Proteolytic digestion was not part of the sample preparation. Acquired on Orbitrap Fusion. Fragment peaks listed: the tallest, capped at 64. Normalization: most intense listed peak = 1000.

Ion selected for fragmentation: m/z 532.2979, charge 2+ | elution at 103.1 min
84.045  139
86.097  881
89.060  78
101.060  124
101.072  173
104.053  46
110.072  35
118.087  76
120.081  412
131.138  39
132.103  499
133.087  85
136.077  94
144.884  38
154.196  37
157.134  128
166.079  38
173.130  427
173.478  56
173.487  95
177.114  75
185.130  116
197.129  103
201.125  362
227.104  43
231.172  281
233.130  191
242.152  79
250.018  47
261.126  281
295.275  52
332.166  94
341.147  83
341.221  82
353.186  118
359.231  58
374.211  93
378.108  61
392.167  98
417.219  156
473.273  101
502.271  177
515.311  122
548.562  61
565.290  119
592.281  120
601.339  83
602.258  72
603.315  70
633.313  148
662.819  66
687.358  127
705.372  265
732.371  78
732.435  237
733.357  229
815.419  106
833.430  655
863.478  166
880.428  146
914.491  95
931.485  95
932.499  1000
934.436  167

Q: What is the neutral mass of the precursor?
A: 1062.581 Da, from (m/z − 1.00728) × 2.

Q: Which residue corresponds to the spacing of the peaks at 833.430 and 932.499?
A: The spacing comes out at 99.069. That corresponds to valine (V), residue mass 99.068.

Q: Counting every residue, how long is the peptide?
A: It has 9 residues.

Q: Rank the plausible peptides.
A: TVMPYLQVL (99%)

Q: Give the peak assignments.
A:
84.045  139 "immonium Q-NH3"
86.097  881 "immonium L/I"
89.060  78 "?"
101.060  124 "?"
101.072  173 "immonium Q"
104.053  46 "immonium M"
110.072  35 "?"
118.087  76 "?"
120.081  412 "?"
131.138  39 "?"
132.103  499 "y_1+"
133.087  85 "?"
136.077  94 "immonium Y"
144.884  38 "?"
154.196  37 "?"
157.134  128 "?"
166.079  38 "?"
173.130  427 "a_2+"
173.478  56 "?"
173.487  95 "?"
177.114  75 "?"
185.130  116 "?"
197.129  103 "?"
201.125  362 "b_2+"
227.104  43 "?"
231.172  281 "y_2+"
233.130  191 "internal-PY-CO"
242.152  79 "internal-LQ"
250.018  47 "?"
261.126  281 "internal-PY"
295.275  52 "?"
332.166  94 "b_3+"
341.147  83 "?"
341.221  82 "y_3-H2O+"
353.186  118 "?"
359.231  58 "y_3+"
374.211  93 "internal-PYL"
378.108  61 "?"
392.167  98 "internal-MPY"
417.219  156 "?"
473.273  101 "?"
502.271  177 "internal-PYLQ"
515.311  122 "?"
548.562  61 "?"
565.290  119 "?"
592.281  120 "b_5+"
601.339  83 "internal-PYLQV"
602.258  72 "?"
603.315  70 "?"
633.313  148 "?"
662.819  66 "?"
687.358  127 "b_6-H2O+"
705.372  265 "b_6+"
732.371  78 "?"
732.435  237 "y_6+"
733.357  229 "?"
815.419  106 "b_7-H2O+"
833.430  655 "b_7+"
863.478  166 "y_7+"
880.428  146 "?"
914.491  95 "b_8-H2O+"
931.485  95 "?"
932.499  1000 "b_8+"
934.436  167 "?"